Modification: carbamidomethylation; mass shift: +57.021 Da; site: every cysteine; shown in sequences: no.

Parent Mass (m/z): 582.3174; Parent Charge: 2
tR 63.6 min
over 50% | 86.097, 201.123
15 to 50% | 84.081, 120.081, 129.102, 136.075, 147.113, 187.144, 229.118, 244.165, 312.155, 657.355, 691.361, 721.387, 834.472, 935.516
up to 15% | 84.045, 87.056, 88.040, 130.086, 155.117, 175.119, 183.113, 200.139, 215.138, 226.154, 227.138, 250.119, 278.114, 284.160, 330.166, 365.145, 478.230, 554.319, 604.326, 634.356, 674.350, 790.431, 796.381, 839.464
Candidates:
- DLTLSYNLPK	65%
- DITLSYNLPK	35%
Mass alone cannot separate the I and L versions.
Observed mass: 1162.620 Da
Peak labels under the best match:
147.113: y_1
244.165: y_2
634.356: y_5
721.387: y_6
834.472: y_7
935.516: y_8
229.118: b_2
330.166: b_3
129.102: y_1-H2O
130.086: y_1-NH3
226.154: y_2-H2O
227.138: y_2-NH3
312.155: b_3-H2O
88.040: a_1
201.123: a_2
187.144: internal LT-CO
215.138: internal LT
250.119: internal YN-CO
278.114: internal YN
365.145: internal SYN
478.230: internal LSYN
84.081: imm. K-NH3
86.097: imm. L/I
87.056: imm. N
136.075: imm. Y

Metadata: This one is from Segatella baroniae B14. Proteolytic enzyme: trypsin. The peptide ions were fragmented by HCD; the mass spectrometer was Q Exactive HF.